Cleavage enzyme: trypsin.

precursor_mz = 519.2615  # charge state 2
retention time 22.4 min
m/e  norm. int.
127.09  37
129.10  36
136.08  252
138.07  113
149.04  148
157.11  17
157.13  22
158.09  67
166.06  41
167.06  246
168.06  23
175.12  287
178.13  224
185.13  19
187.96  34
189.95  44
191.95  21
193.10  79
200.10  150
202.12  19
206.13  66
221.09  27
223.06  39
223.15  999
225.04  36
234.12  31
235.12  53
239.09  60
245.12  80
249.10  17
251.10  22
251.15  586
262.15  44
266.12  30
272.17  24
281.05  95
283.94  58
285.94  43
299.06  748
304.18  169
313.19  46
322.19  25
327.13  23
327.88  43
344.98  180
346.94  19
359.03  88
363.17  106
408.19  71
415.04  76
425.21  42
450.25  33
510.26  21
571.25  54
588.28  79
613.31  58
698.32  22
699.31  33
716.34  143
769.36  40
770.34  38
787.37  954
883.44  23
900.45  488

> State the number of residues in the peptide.
Peptide length = 8 residues.

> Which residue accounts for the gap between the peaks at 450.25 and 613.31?
Measured gap 163.06 versus residue mass 163.06: a match to tyrosine (Y).

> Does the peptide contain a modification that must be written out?
No modifications to list.

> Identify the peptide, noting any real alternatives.
HLAQYYSR
Probability: 0.99

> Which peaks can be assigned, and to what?
175.12: y1 | 262.15: y2 | 425.21: y3 | 588.28: y4 | 716.34: y5 | 787.37: y6 | 900.45: y7 | 251.15: b2 | 322.19: b3 | 450.25: b4 | 613.31: b5 | 157.11: y1-18 | 158.09: y1-17 | 245.12: y2-17 | 408.19: y3-17 | 571.25: y4-17 | 698.32: y5-18 | 699.31: y5-17 | 769.36: y6-18 | 770.34: y6-17 | 883.44: y7-17 | 304.18: b3-18 | 223.15: a2 | 510.26: p-18^2 | 157.13: internal LA-28 | 185.13: internal LA | 200.10: internal AQ | 251.10: internal YS | 313.19: internal LAQ | 327.13: internal YY | 363.17: internal AQY | 136.08: Y immonium

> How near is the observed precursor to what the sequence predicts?
The theoretical m/z is 519.2618, which gives an error of -0.6 ppm.

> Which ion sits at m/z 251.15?
That's b2 at m/z 251.15, in other words the first 2 residues (HL), charge 1+.

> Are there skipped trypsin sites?
No, none.

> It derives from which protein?
Psmd2 protein (PTSG_07610, F2UH94, Salpingoeca rosetta), residues 735 to 742.